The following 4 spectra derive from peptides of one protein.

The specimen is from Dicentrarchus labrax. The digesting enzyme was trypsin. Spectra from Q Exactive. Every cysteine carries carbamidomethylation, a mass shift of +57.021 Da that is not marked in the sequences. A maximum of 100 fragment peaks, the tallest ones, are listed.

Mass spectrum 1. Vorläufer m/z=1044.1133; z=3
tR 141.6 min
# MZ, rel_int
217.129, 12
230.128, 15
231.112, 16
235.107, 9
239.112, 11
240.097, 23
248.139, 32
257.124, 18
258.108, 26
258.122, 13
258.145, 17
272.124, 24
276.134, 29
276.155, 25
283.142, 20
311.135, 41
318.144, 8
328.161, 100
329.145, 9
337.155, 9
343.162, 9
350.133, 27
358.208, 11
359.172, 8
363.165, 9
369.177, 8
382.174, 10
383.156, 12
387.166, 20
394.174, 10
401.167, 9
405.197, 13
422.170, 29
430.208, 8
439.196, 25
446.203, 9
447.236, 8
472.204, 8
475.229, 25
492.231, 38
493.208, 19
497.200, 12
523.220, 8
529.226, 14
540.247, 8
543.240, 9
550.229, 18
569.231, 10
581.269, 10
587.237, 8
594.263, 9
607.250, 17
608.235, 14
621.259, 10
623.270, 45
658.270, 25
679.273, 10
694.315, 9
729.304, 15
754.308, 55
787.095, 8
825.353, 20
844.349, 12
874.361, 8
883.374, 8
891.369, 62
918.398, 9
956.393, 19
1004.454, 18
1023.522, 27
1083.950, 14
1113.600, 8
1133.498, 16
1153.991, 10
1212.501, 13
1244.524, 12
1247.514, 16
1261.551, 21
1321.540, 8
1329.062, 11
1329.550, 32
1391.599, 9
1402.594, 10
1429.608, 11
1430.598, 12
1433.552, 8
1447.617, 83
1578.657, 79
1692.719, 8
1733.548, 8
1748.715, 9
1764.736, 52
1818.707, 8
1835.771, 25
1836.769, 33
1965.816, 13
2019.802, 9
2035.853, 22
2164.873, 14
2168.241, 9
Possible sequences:
1. AQQFYADAAEAEAWMGEQELHMMSEEK: 99%
Ions assigned: internal-AW-28 (230.128); internal-YA (235.107); internal-EQ-18 (240.097); internal-QF-28 (248.139); internal-QQ (257.124); internal-EQ (258.108); internal-AW (258.122); y2-18 (258.145); internal-AAE (272.124); internal-QF (276.134); y2 (276.155); b3-17 (311.135); b3 (328.161); internal-ADAA (329.145); internal-AAEA (343.162); internal-YAD (350.133); internal-FYA (382.174); internal-EAW (387.166); internal-AEAE (401.167); y3 (405.197); internal-QFY (439.196); a4 (447.236); b4 (475.229); y4 (492.231); internal-FYAD (497.200); y5 (623.270); y6 (754.308); y7 (891.369); y15^2+ (918.398); y8 (1004.454); y9 (1133.498); y20^2+ (1153.991); y10-17 (1244.524); y10 (1261.551); y12-18 (1429.608); y12-17 (1430.598); y12 (1447.617); y13 (1578.657); y14 (1764.736); y15 (1835.771); y15 iso1 (1836.769); y17 (2035.853)

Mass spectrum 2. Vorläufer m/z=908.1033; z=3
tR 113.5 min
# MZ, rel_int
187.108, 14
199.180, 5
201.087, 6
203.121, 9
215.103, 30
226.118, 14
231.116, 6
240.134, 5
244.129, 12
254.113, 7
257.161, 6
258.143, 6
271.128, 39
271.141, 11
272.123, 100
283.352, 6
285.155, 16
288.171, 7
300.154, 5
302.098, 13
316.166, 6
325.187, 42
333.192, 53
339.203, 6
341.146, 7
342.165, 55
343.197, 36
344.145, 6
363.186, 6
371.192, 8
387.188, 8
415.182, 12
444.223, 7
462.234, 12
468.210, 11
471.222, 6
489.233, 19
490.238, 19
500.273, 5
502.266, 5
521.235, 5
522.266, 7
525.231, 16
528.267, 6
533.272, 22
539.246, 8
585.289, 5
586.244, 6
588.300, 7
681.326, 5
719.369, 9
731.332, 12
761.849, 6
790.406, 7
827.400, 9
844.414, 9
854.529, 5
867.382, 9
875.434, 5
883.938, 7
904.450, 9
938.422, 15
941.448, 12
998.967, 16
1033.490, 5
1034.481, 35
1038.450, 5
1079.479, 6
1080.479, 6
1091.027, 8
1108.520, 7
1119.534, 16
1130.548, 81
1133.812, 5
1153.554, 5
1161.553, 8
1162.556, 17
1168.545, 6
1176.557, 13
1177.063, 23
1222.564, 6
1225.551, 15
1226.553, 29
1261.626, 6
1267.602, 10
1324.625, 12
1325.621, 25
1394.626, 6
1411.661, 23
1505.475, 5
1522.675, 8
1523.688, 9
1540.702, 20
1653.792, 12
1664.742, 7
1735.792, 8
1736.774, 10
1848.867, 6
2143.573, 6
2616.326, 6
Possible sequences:
1. VDGVNGLADDLIESGHPENASVAEWK: 99%
Ions assigned: a2 (187.108); internal-AE (201.087); b2 (215.103); internal-ASV-18 (240.134); a3 (244.129); b3-18 (254.113); internal-ASV (258.143); internal-GVN (271.141); b3 (272.123); internal-NGL (285.155); internal-LAD (300.154); internal-ADD (302.098); y2-17 (316.166); y2 (333.192); internal-PEN (341.146); a4 (343.197); internal-DDL (344.145); b4 (371.192); internal-IESG (387.188); internal-LADD (415.182); y3-18 (444.223); y3 (462.234); b5-17 (468.210); b6-17 (525.231); y4 (533.272); y6 (719.369); y14-18^2+ (761.849); y7 (790.406); y15^2+ (827.400); y16-17^2+ (875.434); y16^2+ (883.938); y8 (904.450); b10-18 (938.422); y17^2+ (941.448); y18^2+ (998.967); y9 (1033.490); y19^2+ (1034.481); y20^2+ (1091.027); y21^2+ (1119.534); y10 (1130.548); y22^2+ (1176.557); y22^2+ iso1 (1177.063); y11 (1267.602); y12 (1324.625); y13-17 (1394.626); y13 (1411.661); y14-18 (1522.675); y14-17 (1523.688); y14 (1540.702); y15 (1653.792)

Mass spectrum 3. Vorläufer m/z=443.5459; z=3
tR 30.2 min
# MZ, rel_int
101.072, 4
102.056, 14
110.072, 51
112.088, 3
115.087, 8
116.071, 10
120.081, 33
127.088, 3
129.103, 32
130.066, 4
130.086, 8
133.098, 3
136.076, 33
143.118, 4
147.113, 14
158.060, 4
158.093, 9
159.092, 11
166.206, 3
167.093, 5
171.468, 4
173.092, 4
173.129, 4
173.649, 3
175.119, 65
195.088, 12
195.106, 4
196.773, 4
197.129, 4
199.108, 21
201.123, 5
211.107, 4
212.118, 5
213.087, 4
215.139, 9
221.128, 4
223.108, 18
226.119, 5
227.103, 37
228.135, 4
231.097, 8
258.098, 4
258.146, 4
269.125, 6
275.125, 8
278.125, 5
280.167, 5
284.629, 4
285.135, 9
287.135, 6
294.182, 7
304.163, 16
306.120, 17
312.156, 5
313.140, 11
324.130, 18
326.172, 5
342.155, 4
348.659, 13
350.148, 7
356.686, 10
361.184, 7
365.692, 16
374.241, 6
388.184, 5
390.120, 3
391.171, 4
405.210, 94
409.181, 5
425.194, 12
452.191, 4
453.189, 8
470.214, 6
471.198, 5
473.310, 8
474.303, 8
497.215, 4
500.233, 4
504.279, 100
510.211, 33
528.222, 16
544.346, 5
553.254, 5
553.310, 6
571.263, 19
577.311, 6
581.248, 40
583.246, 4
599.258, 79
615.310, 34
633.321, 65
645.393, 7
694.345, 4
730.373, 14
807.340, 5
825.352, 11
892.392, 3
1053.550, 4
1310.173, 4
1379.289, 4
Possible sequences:
1. EGHFGAPEVTER: 99%
Ions assigned: a1 (102.056); immonium H (110.072); immonium R-17 (112.088); immonium F (120.081); y1-17 (158.093); internal-GH-28 (167.093); internal-VT-28 (173.129); y1 (175.119); internal-GH (195.088); internal-PE-28 (199.108); internal-VT (201.123); internal-TE-18 (213.087); internal-GAP (226.119); internal-PE (227.103); internal-TE (231.097); internal-HF (285.135); y2-17 (287.135); y2 (304.163); b3-18 (306.120); b3 (324.130); internal-PEV (326.172); internal-GHF (342.155); b7^2+ (348.659); y6-18^2+ (356.686); y6^2+ (365.692); y3-17 (388.184); y3 (405.210); b4-18 (453.189); b4 (471.198); y4 (504.279); b5-18 (510.211); b5 (528.222); a6 (571.263); b6-18 (581.248); b6 (599.258); y5-18 (615.310); y5 (633.321); y6 (730.373); b8-18 (807.340); b8 (825.352)

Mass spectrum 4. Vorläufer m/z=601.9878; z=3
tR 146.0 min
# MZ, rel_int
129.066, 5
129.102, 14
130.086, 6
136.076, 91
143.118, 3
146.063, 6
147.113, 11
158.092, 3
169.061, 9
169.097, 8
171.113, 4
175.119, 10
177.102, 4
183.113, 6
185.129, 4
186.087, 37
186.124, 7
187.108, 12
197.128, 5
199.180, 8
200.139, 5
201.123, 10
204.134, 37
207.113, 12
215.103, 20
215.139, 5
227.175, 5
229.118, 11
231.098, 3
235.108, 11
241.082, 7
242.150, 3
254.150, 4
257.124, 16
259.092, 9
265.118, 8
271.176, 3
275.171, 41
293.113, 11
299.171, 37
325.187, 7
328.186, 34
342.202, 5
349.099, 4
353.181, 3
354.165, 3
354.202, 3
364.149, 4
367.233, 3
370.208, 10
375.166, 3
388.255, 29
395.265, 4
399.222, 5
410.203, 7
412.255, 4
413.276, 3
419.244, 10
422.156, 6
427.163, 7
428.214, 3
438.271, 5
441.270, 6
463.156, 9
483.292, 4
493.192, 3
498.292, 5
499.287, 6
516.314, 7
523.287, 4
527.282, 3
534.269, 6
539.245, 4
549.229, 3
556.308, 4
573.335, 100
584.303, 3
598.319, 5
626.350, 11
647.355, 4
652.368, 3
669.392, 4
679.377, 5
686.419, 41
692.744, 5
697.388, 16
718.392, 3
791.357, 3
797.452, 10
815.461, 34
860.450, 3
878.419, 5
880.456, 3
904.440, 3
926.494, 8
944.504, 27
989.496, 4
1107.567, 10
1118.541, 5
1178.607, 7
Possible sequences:
1. VDLLGQAYEELGQLAGK: 99%
Ions assigned: internal-AG (129.066); y1-18 (129.102); y1-17 (130.086); immonium Y (136.076); internal-LG-28 (143.118); y1 (147.113); internal-GQ-28 (158.092); internal-LG (171.113); internal-LA (185.129); internal-GQ (186.087); y2-18 (186.124); a2 (187.108); internal-LL-28 (199.180); internal-DL-28 (201.123); y2 (204.134); internal-AY-28 (207.113); b2 (215.103); internal-LL (227.175); internal-DL (229.118); internal-EE-28 (231.098); internal-AY (235.108); internal-EE-18 (241.082); internal-QL (242.150); internal-GQA (257.124); internal-EE (259.092); internal-YE-28 (265.118); y3 (275.171); internal-YE (293.113); internal-LGQ (299.171); b3 (328.186); internal-DLL (342.202); internal-AYE (364.149); internal-LGQA (370.208); y4 (388.255); internal-DLLG (399.222); internal-LLGQ (412.255); a4 (413.276); internal-YEE (422.156); internal-ELGQ (428.214); b4 (441.270); internal-AYEE (493.192); b5 (498.292); y5-17 (499.287); y5 (516.314); y6-17 (556.308); y6 (573.335); b6 (626.350); y7-17 (669.392); b7-18 (679.377); y7 (686.419); b7 (697.388); y8-18 (797.452); y8 (815.461); b8 (860.450); y9-18 (926.494); y9 (944.504); b9 (989.496); y10 (1107.567); b10 (1118.541); y11 (1178.607)

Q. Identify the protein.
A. Spectrin beta chain (sptbn2, A0A8C4DBY1).